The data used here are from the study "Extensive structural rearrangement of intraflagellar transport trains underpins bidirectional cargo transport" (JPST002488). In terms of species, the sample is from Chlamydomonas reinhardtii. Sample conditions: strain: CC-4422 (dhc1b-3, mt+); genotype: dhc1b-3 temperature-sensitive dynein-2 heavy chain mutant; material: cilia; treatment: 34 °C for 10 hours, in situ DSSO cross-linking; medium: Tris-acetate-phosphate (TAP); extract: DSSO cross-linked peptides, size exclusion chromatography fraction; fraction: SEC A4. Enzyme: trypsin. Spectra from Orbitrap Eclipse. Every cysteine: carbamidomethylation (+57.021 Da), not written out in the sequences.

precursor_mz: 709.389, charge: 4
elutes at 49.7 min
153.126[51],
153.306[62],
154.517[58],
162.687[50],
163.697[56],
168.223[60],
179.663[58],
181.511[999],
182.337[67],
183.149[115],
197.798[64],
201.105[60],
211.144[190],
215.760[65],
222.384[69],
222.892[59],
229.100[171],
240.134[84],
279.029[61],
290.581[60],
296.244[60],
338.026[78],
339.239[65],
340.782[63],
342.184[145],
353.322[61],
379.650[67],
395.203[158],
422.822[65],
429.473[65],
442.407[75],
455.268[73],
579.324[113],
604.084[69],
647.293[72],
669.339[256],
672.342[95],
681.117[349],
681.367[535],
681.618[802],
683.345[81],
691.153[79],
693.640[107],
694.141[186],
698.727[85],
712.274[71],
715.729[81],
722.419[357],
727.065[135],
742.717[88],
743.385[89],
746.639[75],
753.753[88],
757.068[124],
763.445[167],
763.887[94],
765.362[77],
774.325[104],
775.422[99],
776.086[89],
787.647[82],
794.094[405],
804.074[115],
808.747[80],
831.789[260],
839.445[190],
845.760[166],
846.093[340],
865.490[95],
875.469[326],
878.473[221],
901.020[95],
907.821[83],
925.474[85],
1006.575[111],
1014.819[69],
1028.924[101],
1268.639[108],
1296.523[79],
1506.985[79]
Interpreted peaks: 395.203 is y3, 579.324 is y5, 763.445 is y7, 878.473 is y8, 1006.575 is y9, 722.419 is y13++, 794.094 is y22+++, 831.789 is y23+++, 875.469 is y24+++, 907.821 is y25+++, 681.117 is y25++++, 211.144 is b2, 342.184 is b3, 455.268 is b4, 183.149 is a2, 681.367 is y25++++ M+1, 681.618 is y25++++ M+2
Suggested sequence: LPMIGFGTAM(ox)IKDPQVIKDALALGYR (good, 90%)
Chemical formula: C129H212N32O35S2 | Theoretical neutral mass: 2833.5234 Da | Bond coverage: 10 of 25 | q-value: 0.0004 | Organism: Chlamydomonas reinhardtii | Neutral mass: 2833.527 Da | Residues whose order the peaks leave open: G5-D13, P14-I17, A20-L21, A22-L23, G24-R26